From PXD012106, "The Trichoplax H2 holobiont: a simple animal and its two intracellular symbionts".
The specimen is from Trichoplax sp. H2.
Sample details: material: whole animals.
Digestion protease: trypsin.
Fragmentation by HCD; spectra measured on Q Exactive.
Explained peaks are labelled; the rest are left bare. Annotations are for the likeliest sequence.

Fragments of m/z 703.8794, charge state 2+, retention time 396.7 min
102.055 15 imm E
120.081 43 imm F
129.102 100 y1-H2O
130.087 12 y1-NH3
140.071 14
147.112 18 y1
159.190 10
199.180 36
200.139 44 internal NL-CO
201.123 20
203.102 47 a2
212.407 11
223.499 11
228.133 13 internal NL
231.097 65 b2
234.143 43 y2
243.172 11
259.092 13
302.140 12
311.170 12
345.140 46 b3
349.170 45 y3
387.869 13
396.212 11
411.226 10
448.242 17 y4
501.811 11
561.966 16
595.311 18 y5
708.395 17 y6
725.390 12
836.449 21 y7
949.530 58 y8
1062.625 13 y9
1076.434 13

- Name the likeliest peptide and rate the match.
  TENLLQIFVDSK - secure

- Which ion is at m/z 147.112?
  Identity of m/z 147.112: y1 - the last residue (K), charge 1+.

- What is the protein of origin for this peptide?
  FCH domain-containing protein (TRIADDRAFT_59405, B3S4Z5, Trichoplax adhaerens), residues 251 to 262.